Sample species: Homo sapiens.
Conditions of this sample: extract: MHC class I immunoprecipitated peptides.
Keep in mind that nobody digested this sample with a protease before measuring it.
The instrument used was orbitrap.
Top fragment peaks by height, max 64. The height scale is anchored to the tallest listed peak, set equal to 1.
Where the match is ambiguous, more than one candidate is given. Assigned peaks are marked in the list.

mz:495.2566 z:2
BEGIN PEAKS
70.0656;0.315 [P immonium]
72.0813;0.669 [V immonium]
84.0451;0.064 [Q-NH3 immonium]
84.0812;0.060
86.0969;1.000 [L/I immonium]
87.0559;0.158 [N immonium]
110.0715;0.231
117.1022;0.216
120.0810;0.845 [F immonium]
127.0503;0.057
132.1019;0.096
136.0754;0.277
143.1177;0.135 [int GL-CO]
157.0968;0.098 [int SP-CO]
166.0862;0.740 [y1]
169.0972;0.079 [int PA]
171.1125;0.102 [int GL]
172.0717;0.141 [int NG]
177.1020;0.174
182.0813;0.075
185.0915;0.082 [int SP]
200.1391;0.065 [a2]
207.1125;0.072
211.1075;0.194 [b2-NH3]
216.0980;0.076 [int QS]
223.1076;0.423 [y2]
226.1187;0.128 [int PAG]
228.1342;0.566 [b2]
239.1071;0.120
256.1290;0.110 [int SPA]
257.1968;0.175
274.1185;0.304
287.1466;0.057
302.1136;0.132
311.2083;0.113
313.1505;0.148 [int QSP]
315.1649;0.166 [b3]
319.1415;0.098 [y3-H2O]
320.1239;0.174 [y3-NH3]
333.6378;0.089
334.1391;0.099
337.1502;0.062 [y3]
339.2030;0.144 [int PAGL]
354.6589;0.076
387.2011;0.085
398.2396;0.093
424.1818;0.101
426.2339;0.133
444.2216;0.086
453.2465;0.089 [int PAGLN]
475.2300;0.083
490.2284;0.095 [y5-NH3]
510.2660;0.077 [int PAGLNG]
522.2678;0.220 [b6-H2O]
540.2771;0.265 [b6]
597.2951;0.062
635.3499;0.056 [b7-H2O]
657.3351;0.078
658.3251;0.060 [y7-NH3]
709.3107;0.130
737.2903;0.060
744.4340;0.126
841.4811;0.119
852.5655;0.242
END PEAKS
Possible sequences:
  VQSPAGLNGF, probability 99%
Mods: none; Backbone bonds with an ion: 6 of 9; Species: Homo sapiens; Precursor neutral mass: 988.499 Da; Residues whose order the peaks leave open: V1-Q2, P4-G6